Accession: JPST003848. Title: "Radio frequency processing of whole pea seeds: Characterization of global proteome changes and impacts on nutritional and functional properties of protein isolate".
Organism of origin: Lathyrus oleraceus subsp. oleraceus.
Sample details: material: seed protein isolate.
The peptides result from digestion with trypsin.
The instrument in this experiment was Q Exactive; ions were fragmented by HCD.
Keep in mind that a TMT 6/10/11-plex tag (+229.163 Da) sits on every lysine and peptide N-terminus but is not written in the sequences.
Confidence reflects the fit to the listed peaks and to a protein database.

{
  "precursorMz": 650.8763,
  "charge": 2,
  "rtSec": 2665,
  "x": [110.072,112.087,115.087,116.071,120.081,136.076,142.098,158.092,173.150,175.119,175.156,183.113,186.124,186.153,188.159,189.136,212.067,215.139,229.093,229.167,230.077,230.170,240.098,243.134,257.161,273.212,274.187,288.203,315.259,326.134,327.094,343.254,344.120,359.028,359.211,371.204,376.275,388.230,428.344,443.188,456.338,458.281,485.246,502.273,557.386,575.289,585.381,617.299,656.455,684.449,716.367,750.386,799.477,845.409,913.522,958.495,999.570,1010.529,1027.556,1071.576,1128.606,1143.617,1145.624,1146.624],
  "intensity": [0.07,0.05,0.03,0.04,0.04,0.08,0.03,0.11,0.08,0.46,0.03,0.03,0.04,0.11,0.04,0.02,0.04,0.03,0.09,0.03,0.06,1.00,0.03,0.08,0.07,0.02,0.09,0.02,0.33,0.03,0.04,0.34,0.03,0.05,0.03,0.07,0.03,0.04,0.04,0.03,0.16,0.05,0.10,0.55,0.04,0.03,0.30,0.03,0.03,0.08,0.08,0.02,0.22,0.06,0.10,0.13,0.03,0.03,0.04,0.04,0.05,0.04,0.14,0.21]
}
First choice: IIEVDNNVR
Match probability: 99%
Modified residues: only the fixed ones; Share of listed intensity explained: 76%; Observed mass: 1299.738 Da; Order taken from the database: none
Annotated peaks: Imm-R-NH3 (112.087); y1-NH3 (158.092); y1 (175.119); int. IE-CO (215.139); int. NN (229.093); int. DN (230.077); cleaved tag (230.170); int. IE (243.134); y2-NH3 (257.161); y2 (274.187); a1 (315.259); b1 (343.254); int. DNN (344.120); y3-NH3 (371.204); y3 (388.230); a2 (428.344); int. VDNN (443.188); b2 (456.338); y4-NH3 (485.246); y4 (502.273); a3 (557.386); b3 (585.381); y5 (617.299); a4 (656.455); b4 (684.449); y6 (716.367); b5 (799.477); y7 (845.409); b6 (913.522); y8 (958.495); a7 (999.570); b7-NH3 (1010.529); b7 (1027.556)